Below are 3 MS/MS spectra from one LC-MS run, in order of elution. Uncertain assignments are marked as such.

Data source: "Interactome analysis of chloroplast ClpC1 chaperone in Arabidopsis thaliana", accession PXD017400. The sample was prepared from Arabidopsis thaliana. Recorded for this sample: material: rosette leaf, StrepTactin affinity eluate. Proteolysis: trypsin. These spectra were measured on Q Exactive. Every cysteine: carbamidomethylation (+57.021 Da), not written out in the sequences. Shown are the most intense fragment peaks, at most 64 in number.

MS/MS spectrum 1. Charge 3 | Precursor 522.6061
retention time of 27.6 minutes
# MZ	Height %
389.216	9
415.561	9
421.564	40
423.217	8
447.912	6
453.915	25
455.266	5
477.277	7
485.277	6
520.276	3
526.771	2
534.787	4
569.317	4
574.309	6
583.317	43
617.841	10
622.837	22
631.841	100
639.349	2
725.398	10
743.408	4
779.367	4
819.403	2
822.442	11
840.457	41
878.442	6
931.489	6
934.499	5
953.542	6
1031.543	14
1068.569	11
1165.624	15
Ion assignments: no ion series assigned
Candidate peptides: not identified

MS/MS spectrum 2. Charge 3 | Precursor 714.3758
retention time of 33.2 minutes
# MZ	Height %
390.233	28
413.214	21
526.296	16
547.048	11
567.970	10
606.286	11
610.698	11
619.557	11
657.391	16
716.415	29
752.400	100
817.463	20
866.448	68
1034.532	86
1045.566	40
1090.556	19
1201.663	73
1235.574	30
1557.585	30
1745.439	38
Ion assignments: no ion series assigned
Candidate peptides: no confident match

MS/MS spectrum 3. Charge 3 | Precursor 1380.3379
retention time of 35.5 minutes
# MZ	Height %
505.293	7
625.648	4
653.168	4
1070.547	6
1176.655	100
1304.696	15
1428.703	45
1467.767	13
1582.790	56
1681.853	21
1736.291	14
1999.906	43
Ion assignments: y5 = 505.293, y20++ = 1070.547, y12 = 1176.655, y13 = 1304.696, b14 = 1428.703, y14 = 1467.767, y15 = 1582.790, y16 = 1681.853, b19 = 1999.906
Candidate peptides: {"LVAGEQAATSEKDQPSWSNPDM(ox)VVDYQPSSSSLITIGSK": "60%"}